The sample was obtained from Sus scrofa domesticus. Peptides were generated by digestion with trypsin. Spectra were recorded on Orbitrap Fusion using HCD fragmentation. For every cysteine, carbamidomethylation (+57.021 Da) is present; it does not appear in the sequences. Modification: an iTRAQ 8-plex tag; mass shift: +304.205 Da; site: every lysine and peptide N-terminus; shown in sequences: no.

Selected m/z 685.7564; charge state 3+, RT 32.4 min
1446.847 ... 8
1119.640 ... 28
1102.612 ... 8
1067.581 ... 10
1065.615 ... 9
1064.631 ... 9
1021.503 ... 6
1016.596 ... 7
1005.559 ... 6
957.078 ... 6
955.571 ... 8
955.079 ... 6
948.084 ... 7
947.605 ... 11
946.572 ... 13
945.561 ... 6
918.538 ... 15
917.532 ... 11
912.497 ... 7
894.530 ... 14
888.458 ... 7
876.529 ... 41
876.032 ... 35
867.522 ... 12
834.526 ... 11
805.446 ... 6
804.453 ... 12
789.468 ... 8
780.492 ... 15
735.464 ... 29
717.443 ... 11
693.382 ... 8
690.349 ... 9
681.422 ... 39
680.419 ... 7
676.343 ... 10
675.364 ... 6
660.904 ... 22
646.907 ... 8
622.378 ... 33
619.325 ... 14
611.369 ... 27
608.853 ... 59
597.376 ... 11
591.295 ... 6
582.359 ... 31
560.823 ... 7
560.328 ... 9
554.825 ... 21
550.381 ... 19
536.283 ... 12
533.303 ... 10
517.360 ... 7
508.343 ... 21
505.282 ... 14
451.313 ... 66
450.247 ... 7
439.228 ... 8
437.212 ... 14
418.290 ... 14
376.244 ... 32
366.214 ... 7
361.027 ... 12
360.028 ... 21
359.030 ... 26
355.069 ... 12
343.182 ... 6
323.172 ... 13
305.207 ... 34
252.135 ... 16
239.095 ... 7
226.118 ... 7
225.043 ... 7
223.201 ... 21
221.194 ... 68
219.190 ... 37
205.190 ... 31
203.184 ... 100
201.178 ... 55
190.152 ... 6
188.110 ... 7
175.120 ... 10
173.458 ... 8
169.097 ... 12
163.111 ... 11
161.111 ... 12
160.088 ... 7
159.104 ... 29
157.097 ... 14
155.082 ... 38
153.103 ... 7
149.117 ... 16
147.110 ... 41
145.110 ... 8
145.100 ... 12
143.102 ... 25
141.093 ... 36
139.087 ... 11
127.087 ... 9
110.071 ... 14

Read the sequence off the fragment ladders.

In neutral form, the 3+ precursor at m/z 685.7564 has a mass of 2054.247 Da.

y ladder from the C-terminus, baseline water + proton = 19.018:
y1 451.313: +432.295 = K(+304.21)
y2 508.343: +57.030 = G
y3 622.378: +114.035 = N
y4 735.464: +113.086 = L/I
y5 834.526: +99.062 = V
y6 947.605: +113.079 = L/I
From the final y ion to the full peptide (MH+): 1107.65 = residues left unassigned

Start at 1.007 (a proton) and follow the b series from the N-terminus:
b1 376.244: +375.237 = A with the terminal +304.21
b2 505.282: +129.038 = E
b3 619.325: +114.043 = N
b4 676.343: +57.018 = G

Given the precursor mass, the b ion at 676.343 and the y ion at 947.605 break bonds that are 432.31 apart: K(+304.21)

AENGKLVINGK is the matched peptide, and its calculated mass is 2054.262 Da. Telling L from I takes more than these masses.

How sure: almost certain
Fragment assignments:
* 451.313 = y1
* 305.207 = cleaved tag
* 622.378 = y3
* 376.244 = b1
* 735.464 = y4
* 611.369 = b6(2+)
* 660.904 = b7(2+)
* 508.343 = y2
* 554.825 = b5(2+)
* 619.325 = b3
* 505.282 = b2
* 834.526 = y5
* 947.605 = y6
* 717.443 = b8(2+)
* 676.343 = b4